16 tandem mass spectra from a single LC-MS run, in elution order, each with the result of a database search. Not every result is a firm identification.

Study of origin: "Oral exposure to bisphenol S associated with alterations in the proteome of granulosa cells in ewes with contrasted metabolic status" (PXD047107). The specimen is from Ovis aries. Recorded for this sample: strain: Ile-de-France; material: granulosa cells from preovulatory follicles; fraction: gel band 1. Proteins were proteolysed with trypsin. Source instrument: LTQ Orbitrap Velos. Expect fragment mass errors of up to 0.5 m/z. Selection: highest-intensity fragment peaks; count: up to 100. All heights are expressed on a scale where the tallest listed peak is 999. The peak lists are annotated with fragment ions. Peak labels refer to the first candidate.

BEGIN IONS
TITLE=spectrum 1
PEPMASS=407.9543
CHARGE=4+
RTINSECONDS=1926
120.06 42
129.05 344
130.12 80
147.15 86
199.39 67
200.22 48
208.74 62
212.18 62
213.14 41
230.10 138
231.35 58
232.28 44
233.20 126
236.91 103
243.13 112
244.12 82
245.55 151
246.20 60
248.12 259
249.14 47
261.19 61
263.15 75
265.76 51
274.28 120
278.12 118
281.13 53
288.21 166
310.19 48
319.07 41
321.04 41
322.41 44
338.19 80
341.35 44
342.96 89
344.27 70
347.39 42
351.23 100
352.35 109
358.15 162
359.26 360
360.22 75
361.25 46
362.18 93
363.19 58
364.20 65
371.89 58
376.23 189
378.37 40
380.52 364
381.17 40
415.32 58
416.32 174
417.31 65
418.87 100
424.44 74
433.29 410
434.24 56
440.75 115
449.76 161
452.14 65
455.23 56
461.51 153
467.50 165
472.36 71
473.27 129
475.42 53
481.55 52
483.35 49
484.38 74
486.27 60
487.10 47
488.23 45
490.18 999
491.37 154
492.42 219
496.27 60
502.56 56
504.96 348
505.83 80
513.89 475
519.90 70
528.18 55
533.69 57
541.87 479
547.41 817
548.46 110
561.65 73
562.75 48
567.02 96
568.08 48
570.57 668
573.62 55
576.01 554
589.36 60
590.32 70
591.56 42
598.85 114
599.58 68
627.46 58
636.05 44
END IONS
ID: unidentified

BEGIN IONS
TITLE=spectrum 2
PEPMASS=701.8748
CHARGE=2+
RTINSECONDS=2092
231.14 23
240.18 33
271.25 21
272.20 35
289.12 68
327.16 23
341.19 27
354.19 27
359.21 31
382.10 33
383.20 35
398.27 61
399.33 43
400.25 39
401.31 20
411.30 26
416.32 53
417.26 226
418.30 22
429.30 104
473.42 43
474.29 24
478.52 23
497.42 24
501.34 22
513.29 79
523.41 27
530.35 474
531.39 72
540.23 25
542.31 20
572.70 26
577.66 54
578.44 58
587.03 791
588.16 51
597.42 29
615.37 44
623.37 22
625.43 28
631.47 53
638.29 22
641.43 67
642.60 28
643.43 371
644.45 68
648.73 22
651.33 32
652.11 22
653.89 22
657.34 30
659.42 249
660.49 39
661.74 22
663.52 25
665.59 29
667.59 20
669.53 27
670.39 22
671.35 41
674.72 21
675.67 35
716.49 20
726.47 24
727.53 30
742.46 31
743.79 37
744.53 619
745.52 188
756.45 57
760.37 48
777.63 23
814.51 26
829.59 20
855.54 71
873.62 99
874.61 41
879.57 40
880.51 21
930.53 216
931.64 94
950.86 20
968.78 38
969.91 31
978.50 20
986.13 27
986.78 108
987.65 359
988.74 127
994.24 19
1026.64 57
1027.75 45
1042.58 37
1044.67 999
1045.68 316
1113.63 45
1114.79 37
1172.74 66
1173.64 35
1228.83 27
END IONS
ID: unassigned

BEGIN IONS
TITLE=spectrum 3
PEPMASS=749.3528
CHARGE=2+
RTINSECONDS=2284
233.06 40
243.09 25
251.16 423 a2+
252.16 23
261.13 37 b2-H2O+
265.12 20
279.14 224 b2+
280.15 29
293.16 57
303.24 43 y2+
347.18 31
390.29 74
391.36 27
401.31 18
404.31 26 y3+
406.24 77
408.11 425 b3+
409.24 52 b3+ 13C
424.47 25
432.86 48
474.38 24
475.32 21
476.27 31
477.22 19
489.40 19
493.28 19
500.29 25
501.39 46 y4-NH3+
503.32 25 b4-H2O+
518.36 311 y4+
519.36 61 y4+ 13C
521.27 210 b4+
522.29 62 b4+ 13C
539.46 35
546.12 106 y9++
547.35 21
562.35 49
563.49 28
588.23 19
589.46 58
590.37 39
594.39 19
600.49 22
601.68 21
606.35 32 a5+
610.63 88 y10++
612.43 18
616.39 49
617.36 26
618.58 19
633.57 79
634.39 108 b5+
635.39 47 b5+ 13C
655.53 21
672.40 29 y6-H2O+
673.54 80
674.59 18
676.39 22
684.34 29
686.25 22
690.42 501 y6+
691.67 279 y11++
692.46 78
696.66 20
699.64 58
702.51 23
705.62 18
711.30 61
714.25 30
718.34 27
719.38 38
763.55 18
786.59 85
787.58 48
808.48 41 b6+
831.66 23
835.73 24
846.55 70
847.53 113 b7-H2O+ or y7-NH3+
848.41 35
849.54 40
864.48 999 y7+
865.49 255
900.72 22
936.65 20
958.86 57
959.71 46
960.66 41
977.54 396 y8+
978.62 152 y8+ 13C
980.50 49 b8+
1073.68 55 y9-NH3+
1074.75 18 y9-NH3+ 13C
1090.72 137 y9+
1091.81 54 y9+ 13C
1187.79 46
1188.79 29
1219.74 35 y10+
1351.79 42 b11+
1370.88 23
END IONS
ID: DYELLC[Propionamide]GDNTRK
Estimated probability: 0.90

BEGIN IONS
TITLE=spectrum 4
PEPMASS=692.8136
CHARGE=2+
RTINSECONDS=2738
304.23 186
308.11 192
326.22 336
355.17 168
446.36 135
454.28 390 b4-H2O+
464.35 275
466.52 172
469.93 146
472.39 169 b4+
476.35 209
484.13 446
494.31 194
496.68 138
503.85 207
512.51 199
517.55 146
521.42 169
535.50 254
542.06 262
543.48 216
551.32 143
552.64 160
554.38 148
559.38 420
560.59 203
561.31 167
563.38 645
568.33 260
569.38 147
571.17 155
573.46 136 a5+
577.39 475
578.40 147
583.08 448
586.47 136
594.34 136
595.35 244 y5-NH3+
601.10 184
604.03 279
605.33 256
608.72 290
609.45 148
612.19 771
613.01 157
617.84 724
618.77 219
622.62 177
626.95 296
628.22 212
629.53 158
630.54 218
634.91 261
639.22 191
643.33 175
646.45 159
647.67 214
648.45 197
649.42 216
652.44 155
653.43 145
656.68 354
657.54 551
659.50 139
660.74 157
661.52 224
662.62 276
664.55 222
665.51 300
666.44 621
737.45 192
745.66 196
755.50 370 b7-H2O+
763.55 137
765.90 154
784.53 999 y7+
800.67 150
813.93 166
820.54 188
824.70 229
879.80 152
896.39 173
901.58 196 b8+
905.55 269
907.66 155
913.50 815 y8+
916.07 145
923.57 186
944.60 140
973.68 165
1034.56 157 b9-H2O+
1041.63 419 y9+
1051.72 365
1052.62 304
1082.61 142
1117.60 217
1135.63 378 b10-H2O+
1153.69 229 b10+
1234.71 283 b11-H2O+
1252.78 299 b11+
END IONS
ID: ETLQETAQETVN with a sodium ion in place of a proton (+21.982 Da) (unlocalised)
Estimated probability: 0.90

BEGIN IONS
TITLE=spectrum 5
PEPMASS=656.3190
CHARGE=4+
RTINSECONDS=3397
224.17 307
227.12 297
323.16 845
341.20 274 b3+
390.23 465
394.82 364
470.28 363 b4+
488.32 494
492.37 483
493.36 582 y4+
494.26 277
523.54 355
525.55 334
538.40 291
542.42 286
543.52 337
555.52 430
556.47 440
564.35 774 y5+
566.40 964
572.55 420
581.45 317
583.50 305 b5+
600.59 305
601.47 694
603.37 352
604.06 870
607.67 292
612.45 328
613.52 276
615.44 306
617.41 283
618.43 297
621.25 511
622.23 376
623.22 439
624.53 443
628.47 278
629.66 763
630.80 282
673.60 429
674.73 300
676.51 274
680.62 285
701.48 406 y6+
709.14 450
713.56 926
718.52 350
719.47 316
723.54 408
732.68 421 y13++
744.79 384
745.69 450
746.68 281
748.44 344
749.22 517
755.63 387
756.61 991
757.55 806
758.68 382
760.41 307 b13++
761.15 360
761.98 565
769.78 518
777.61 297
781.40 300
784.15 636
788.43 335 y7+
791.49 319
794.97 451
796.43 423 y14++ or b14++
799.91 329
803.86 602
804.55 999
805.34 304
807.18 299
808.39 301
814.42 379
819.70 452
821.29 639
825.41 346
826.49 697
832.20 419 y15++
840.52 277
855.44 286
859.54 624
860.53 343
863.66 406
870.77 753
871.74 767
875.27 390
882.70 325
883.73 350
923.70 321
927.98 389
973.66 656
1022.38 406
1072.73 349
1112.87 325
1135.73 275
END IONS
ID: LVKELTEFAKTC[Carbamidomethyl]VADESHAGC[Propionamide]DK
Estimated probability: 0.70

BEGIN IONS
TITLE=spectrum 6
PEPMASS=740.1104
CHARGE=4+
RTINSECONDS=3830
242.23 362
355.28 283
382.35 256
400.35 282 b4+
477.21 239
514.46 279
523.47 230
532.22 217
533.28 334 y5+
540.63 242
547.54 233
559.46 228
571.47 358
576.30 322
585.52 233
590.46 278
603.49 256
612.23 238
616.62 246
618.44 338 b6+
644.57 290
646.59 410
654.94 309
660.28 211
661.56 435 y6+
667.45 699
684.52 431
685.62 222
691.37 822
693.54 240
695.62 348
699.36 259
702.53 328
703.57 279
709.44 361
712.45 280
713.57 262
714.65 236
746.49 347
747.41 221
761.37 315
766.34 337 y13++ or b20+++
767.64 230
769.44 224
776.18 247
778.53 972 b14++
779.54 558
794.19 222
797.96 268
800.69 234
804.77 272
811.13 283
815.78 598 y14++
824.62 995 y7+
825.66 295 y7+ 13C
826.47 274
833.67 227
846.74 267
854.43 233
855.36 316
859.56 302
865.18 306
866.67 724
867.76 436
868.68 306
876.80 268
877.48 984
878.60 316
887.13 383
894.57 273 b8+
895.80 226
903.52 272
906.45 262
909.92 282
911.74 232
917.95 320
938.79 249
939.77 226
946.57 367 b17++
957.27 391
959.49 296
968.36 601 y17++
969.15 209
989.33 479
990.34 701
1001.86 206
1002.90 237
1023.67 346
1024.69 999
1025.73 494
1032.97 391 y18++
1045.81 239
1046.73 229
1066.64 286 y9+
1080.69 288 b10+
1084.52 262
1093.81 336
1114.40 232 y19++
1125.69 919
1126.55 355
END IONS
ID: GDKVM[Oxidation]AIYEGFTVQNEANKYQLSVSK and a sodium ion in place of a proton (+21.982 Da), position not fixed by the fragments
Estimated probability: 0.90

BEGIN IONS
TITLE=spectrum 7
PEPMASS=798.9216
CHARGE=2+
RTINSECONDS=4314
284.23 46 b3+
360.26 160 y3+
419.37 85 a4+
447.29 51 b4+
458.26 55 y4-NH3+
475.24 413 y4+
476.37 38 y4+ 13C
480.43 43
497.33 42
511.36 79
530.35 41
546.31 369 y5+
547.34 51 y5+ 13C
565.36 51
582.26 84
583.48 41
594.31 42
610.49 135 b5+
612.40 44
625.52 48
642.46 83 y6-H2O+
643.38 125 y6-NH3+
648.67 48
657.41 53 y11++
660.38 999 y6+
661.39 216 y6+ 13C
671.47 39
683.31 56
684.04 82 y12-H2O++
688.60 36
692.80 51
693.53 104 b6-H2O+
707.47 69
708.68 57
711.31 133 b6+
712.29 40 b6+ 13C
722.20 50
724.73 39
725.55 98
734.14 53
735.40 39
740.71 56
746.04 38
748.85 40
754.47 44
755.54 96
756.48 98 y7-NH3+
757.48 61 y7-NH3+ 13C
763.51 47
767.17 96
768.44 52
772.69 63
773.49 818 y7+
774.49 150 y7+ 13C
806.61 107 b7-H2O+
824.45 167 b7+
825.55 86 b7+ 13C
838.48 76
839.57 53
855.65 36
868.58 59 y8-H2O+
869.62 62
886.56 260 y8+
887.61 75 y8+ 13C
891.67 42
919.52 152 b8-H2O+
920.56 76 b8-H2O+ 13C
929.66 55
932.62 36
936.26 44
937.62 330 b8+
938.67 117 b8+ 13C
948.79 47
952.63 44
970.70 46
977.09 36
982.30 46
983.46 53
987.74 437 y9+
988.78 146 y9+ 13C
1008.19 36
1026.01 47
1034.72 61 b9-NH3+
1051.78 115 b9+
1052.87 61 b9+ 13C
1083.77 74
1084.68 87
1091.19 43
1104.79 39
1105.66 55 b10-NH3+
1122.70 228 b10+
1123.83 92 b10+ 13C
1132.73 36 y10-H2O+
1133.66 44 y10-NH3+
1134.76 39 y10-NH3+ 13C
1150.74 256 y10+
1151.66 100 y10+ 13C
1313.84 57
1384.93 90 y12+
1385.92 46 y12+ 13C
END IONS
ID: LVAYYTLINAN[Deamidated]GQR
Estimated probability: 0.98

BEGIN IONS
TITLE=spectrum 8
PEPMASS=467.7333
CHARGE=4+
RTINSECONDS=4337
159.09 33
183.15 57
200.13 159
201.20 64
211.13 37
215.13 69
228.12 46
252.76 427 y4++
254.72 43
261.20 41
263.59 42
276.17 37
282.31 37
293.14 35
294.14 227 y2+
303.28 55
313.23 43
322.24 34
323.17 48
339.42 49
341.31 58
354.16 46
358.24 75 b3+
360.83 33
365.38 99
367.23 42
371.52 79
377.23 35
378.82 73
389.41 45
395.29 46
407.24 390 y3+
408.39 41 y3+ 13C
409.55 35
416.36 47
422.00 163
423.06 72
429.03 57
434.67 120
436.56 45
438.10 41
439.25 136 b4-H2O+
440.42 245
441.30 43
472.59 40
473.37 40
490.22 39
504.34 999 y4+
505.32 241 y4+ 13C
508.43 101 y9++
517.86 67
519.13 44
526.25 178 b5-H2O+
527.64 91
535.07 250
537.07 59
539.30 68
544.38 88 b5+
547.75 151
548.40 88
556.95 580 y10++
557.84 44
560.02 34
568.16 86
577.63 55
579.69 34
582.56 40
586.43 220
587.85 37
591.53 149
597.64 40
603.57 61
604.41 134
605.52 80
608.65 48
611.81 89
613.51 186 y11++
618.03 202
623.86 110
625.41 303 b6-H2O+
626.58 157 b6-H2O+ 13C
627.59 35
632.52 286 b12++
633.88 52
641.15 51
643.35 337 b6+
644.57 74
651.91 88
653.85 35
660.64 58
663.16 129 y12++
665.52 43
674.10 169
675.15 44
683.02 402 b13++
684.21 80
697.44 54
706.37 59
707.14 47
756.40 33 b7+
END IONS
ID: QTQVSVLPEGGETPLFK with a calcium ion in place of two protons (+37.947 Da); the site is not settled
Estimated probability: 0.90

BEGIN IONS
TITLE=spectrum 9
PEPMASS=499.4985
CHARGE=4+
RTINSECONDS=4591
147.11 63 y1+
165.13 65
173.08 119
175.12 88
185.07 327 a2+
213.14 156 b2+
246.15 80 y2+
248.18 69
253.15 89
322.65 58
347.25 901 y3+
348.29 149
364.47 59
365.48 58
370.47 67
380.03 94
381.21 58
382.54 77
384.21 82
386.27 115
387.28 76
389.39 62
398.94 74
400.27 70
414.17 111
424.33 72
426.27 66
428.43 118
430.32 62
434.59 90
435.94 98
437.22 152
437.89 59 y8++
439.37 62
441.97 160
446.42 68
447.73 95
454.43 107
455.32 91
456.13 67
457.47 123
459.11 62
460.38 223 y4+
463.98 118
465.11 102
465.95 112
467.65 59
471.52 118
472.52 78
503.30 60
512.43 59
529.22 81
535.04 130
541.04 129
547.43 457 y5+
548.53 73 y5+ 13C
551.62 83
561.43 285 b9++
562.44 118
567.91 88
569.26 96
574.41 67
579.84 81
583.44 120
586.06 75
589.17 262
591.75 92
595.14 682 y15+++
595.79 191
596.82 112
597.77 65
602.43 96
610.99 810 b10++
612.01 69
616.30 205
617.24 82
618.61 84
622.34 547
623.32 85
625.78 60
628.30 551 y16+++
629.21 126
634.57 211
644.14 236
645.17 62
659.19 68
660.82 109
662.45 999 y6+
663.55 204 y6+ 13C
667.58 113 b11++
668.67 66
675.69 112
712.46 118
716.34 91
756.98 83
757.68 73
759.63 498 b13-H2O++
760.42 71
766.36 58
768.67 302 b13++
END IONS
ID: LVDHVFDEQVIDSLTVK with a calcium ion in place of two protons (+37.947 Da) (unlocalised)
Estimated probability: 0.90

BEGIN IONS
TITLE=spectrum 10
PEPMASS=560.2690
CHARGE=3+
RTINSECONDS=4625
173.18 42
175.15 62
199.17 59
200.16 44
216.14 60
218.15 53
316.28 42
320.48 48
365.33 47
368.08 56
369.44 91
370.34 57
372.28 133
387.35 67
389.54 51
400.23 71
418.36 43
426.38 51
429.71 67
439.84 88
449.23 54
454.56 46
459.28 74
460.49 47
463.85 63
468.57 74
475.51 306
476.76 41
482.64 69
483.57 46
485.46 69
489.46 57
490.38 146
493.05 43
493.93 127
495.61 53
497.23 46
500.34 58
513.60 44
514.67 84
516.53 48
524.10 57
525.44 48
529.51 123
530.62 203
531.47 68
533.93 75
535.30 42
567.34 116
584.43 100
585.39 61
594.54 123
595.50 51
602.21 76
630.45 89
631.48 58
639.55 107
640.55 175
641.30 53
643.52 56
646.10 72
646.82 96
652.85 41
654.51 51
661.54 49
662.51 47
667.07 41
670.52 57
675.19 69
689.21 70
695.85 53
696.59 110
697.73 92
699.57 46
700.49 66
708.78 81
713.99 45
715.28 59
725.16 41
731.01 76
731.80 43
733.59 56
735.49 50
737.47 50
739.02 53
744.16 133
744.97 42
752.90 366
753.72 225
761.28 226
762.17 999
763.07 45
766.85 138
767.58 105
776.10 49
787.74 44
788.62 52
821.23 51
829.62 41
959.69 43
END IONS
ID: unknown

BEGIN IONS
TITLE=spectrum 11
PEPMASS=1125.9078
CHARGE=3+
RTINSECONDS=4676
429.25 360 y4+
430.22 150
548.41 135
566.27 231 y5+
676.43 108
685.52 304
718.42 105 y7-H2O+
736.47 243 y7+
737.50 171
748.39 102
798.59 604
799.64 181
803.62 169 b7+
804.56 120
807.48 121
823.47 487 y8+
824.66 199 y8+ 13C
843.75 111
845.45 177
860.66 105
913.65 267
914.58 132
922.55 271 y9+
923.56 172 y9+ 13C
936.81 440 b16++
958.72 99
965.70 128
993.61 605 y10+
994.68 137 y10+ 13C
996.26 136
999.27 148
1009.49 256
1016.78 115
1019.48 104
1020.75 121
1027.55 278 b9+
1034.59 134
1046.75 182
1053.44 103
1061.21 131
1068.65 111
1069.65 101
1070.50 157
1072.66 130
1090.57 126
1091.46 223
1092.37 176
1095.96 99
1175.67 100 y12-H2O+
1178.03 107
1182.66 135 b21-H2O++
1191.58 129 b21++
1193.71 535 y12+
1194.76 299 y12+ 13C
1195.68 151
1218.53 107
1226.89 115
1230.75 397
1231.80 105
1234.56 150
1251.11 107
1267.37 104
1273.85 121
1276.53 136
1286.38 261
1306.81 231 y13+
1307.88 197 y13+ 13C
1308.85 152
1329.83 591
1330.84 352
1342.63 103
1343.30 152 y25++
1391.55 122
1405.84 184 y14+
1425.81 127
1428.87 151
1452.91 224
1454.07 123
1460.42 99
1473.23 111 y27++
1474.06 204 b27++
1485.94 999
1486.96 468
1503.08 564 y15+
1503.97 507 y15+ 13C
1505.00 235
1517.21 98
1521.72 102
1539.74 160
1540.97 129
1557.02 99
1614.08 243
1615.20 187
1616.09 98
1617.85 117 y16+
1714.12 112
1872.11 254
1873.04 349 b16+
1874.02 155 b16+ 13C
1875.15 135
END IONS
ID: FNAPLFLSHPHFYN[Deamidated]ADPVLAEAVSGLHPNAK selected as M+1
Estimated probability: 0.90

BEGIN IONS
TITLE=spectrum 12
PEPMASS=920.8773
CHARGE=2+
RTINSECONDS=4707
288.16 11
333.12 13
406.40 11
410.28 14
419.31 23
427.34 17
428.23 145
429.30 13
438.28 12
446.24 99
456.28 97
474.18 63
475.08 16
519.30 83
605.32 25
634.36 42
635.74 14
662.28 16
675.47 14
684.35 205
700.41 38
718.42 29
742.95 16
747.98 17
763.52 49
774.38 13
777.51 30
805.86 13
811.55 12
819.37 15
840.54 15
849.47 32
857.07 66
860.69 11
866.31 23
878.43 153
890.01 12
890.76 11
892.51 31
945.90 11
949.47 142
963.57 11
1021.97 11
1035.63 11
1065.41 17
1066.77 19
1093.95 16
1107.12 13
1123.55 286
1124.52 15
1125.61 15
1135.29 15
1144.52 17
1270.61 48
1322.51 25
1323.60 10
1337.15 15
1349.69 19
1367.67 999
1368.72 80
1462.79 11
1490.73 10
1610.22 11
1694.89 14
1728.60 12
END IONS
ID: no peptide assigned

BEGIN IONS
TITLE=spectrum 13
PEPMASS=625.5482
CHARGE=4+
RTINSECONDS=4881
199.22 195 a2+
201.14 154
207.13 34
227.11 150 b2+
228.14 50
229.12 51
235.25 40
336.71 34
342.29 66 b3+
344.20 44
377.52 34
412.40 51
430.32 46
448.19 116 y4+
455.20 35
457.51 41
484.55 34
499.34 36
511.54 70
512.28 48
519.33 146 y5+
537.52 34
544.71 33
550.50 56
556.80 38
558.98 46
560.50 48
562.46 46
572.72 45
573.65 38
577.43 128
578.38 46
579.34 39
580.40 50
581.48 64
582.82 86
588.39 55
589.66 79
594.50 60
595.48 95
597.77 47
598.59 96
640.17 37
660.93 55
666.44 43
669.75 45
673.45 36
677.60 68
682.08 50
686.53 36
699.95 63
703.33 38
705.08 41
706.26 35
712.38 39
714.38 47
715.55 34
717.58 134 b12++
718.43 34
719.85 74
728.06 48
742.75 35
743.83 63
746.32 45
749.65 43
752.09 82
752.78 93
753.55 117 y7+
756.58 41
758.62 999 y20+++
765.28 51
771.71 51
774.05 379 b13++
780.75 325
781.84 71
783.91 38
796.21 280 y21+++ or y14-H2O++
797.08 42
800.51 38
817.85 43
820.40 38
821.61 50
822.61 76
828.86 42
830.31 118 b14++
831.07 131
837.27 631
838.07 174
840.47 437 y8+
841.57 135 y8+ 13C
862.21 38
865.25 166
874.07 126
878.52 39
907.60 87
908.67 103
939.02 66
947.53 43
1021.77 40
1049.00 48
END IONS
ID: ILDDLSPHDQFNLISFSAEATK + a calcium ion in place of two protons (+37.947 Da) (site open)
Estimated probability: 0.90

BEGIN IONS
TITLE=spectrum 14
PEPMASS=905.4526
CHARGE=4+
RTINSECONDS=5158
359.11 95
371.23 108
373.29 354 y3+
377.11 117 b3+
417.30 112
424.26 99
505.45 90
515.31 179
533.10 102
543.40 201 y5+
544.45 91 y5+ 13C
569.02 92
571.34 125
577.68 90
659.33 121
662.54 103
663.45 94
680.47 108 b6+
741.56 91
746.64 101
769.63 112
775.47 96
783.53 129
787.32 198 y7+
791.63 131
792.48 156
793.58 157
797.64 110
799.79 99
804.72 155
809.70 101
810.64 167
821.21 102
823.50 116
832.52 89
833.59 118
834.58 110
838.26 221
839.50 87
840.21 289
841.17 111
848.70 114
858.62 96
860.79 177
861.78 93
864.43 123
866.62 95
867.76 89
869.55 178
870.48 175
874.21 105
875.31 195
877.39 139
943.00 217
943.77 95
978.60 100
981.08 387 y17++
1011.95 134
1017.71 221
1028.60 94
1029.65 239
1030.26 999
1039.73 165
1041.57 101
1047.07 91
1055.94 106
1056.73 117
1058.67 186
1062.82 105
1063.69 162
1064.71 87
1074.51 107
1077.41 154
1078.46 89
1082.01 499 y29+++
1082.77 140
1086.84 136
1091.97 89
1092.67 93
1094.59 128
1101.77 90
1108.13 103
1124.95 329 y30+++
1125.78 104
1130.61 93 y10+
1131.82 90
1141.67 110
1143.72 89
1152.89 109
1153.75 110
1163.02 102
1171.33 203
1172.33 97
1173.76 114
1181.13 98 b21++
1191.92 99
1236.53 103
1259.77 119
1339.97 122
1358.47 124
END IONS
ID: C[Carbamidomethyl]SEGVFLLTTTPRPVIVEPLEQLDDEDGLPEK + a sodium ion in place of a proton (+21.982 Da) (site open)
Estimated probability: 0.90

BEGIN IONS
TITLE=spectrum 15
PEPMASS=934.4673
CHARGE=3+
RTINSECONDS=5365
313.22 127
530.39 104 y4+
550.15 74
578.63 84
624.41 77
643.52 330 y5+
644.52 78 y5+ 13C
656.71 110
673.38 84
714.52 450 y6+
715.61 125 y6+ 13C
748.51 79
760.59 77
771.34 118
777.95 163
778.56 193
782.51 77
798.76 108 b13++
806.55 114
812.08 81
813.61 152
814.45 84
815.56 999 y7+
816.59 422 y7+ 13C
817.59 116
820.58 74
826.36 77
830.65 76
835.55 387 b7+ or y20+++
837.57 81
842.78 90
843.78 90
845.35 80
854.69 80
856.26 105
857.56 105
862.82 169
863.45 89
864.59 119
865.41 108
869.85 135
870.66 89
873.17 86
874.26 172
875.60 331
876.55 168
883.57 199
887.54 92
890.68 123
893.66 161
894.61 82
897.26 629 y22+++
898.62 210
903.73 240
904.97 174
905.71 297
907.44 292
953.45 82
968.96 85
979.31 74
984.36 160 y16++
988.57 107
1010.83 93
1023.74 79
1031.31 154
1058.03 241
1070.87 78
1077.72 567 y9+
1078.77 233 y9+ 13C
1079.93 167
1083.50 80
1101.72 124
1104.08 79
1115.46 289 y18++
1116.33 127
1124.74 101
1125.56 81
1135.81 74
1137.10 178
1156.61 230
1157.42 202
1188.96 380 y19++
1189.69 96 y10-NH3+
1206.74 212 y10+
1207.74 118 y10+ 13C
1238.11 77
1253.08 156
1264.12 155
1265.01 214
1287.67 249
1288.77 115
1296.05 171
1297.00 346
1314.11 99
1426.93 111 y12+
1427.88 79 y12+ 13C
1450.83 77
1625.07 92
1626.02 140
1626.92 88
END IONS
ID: IPSKM[Oxidation]DFELYLGYEYVTALQNLR + a sodium ion in place of a proton (+21.982 Da) (site open)
Estimated probability: 0.90

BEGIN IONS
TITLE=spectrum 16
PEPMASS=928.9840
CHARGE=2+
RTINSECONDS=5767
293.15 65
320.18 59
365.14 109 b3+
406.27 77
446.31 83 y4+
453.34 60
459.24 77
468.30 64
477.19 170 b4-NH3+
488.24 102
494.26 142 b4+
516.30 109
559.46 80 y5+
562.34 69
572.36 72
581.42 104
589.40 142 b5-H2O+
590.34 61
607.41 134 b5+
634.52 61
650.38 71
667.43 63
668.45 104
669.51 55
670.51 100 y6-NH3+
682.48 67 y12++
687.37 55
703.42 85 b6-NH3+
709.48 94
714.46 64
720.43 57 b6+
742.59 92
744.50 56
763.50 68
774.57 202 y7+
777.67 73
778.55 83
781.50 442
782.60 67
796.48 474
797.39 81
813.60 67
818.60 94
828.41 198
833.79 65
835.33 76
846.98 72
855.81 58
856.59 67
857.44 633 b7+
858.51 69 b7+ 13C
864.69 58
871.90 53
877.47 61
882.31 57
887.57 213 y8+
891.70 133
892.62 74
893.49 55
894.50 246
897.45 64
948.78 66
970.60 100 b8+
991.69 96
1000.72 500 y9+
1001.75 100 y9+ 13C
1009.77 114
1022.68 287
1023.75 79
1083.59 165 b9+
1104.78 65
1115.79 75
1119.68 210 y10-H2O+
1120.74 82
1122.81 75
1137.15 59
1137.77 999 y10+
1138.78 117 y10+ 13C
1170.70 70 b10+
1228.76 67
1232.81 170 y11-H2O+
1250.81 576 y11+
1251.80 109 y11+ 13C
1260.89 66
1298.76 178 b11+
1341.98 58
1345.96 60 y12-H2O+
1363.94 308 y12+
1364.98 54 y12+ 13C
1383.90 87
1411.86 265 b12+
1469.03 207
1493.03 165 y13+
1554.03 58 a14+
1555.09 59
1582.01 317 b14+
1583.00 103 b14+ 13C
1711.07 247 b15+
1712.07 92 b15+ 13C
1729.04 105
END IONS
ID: SNYELIDILSQLGIEK + a sodium ion in place of a proton (+21.982 Da) (site open)
Estimated probability: 0.90